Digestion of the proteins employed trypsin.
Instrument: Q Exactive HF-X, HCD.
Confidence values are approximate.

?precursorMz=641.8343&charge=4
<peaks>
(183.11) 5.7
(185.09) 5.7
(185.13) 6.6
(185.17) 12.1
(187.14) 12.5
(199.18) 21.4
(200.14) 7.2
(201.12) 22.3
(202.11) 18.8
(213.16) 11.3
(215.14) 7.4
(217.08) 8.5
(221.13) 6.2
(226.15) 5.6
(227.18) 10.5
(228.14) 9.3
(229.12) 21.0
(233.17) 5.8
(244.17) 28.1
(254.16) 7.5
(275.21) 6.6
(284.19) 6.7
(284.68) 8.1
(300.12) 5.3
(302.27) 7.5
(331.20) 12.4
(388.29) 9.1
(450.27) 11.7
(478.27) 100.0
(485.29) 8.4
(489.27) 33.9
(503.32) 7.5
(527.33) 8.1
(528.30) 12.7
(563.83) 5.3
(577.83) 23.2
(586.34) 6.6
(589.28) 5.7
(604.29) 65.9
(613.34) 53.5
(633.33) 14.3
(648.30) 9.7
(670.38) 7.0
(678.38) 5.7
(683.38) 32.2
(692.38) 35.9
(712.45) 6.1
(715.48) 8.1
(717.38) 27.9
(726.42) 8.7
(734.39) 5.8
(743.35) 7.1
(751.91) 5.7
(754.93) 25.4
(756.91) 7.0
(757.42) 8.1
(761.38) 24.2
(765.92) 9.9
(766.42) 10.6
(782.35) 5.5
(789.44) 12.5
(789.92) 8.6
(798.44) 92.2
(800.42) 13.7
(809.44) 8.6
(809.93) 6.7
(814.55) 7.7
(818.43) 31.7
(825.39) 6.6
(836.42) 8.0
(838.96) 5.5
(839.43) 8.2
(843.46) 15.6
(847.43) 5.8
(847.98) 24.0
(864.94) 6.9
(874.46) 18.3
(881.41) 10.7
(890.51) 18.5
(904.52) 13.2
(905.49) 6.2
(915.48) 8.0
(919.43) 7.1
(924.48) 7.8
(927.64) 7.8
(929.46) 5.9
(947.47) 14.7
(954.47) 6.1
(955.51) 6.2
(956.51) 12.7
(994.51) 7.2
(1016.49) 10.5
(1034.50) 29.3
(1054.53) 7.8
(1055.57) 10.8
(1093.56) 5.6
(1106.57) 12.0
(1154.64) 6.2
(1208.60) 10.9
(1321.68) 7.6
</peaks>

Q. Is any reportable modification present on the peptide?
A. The answer is no.

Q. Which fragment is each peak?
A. 604.29 y6; 692.38 b13^2; 489.27 y5; 683.38 b13-H2O^2; 818.43 y8; 1034.50 y10; 244.17 y2; 717.38 y7; 577.83 b11^2; 947.47 y9; 800.42 y8-H2O; 528.30 b10^2; 331.20 y3; 766.42 b14^2 isotope; 1016.49 y10-H2O; 765.92 b14^2; 809.44 b15^2; 757.42 b14-H2O^2 isotope; 915.48 b17-H2O^2; 924.48 b17^2; 200.14 b2; 756.91 b14-H2O^2; 864.94 b16-H2O^2; 1154.64 b11; 929.46 y9-H2O; 183.11 b2-NH3; 226.15 y2-H2O

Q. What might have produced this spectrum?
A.
  KAIVDGLRDSVQTFSETIDGTSPK | very strong